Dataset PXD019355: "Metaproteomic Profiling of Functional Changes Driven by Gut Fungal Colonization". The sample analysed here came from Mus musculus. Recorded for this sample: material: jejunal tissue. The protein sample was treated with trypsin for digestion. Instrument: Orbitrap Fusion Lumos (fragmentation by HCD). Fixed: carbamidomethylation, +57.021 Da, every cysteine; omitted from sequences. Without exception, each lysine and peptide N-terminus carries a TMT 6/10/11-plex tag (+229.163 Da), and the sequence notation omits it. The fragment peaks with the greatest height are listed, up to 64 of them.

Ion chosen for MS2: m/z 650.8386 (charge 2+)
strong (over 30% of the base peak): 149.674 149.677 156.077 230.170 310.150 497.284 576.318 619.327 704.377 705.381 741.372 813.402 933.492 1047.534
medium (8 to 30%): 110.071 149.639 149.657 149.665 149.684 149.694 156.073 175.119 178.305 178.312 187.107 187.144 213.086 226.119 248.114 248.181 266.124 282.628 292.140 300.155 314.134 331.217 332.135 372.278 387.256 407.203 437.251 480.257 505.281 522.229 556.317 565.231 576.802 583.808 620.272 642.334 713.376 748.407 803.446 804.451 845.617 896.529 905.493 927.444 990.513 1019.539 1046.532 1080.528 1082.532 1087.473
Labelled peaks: y1 +H = 156.077, b1 +T = 331.217, b3 +SS = 505.281, b4 +A = 576.318, b5 +Q = 704.377, b6 +V = 803.446, b9 +EGG = 1046.532, imm. H = 110.071, tag ion = 230.170, b6 iso1 = 804.451
Potential peptides: {"TSSAQVEGGVH": "very high"}
Modifications: only the fixed ones; Formula: C51[13C]4H90N15[15N]O20; Intensity explained: 23%; Bonds covered: 7 of 10; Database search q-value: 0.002; Taxon: Mus musculus; Neutral mass: 1299.663 Da; Peptide ends: one end was not made by the enzyme